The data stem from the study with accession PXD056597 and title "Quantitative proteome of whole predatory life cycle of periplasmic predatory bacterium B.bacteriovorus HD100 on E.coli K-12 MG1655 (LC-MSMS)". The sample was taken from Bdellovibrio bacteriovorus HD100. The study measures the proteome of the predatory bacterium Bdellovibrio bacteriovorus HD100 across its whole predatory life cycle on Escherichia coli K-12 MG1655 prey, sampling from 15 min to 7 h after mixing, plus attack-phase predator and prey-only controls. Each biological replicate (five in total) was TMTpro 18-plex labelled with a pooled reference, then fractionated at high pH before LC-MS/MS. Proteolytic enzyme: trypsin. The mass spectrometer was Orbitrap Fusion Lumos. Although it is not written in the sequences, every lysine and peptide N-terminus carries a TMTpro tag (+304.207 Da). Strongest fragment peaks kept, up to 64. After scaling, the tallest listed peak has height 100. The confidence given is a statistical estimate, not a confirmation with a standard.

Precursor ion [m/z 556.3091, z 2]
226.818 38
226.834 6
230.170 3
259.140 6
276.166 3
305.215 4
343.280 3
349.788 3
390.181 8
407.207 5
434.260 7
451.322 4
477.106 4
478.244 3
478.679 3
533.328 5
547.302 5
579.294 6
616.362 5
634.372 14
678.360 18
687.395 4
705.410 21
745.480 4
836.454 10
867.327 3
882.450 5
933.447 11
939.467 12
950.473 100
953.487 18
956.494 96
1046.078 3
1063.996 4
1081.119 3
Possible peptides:
1) EVTAMTR (0.99)
Molecular formula: C40[13C]7H83N11[15N]2O15S; Calculated mass: 1110.6028 Da; Mass error: +0.8 ppm; Explained intensity: 28%; Bond coverage: 5 of 6; Protein match: histidine kinase (Bd3359, Q6MI20); Neutral mass: 1110.604 Da
Explained peaks: 259.140 -> y2-17, 276.166 -> y2, 305.215 -> tag ion, 390.181 -> y3-17, 407.207 -> y3, 434.260 -> b1, 478.244 -> y4, 533.328 -> b2, 547.302 -> precursor-18^2+, 579.294 -> y5, 616.362 -> b3-18, 634.372 -> b3, 678.360 -> y6, 687.395 -> b4-18, 705.410 -> b4, 836.454 -> b5